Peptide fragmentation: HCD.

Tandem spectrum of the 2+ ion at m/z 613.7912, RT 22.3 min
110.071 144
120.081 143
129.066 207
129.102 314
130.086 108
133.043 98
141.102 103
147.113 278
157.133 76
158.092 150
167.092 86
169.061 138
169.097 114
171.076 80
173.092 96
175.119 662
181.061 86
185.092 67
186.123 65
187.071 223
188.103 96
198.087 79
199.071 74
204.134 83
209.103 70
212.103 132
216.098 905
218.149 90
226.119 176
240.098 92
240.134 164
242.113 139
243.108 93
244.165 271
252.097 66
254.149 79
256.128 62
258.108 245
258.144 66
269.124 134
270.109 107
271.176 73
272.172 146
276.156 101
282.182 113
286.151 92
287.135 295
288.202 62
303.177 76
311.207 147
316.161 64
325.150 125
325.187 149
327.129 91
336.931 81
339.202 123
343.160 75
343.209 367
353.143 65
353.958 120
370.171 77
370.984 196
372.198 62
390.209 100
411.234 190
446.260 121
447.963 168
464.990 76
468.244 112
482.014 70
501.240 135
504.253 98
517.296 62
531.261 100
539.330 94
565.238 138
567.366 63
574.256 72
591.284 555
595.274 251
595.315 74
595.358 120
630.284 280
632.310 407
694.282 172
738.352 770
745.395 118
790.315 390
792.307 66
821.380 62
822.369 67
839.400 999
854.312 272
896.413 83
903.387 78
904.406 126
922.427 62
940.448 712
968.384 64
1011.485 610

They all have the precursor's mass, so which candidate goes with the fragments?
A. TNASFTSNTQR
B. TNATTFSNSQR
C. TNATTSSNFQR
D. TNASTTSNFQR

B = TNATTFSNSQR. Counting the matched b and y ions gives 6 for A, 11 for B, 8 for C and 6 for D.

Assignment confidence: almost certain
Marked peaks: Imm-F (120.081), y1-NH3 (158.092), internal-AT (173.092), y1 (175.119), a2 (188.103), b2-H2O (198.087), b2-NH3 (199.071), b2 (216.098), b3-H2O (269.124), b3-NH3 (270.109), y2-NH3 (286.151), b3 (287.135), y2 (303.177), b4-H2O (370.171), y3-H2O (372.198), y3 (390.209), y4 (504.253), y5-NH3 (574.256), y5 (591.284), y6 (738.352), y7-NH3 (822.369), y7 (839.400), y8 (940.448), y9 (1011.485)